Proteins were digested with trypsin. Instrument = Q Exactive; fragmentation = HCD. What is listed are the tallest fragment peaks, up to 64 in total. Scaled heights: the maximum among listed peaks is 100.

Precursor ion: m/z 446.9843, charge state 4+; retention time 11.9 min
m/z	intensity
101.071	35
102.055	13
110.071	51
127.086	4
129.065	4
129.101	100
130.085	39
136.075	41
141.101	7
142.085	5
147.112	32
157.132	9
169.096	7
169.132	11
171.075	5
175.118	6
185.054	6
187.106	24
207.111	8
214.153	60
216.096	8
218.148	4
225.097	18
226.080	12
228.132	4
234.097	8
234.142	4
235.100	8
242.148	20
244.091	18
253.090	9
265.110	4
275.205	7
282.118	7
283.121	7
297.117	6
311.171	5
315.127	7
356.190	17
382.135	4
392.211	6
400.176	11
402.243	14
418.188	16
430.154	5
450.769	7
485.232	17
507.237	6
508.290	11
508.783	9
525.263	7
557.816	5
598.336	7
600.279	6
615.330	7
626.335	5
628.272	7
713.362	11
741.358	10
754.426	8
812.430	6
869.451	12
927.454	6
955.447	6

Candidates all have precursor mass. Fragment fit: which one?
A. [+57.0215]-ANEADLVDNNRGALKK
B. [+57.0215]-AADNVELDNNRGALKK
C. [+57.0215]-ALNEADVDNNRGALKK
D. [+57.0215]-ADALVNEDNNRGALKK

C
b and y ions matched in the spectrum: 6 for A, 6 for B, 9 for C and 7 for D.

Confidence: 0.85
Explained peaks:
a1 101.071
Imm-E 102.055
b1 129.065
y1-H2O 129.101
y1-NH3 130.085
y1 147.112
a2 214.153
b2 242.148
y2 275.205
internal-NEA-H2O 297.117
internal-NEA 315.127
b3 356.190
internal-NEAD 430.154
y8 2+ 450.769
b4 485.232
y10 2+ 557.816
y11 2+ 615.330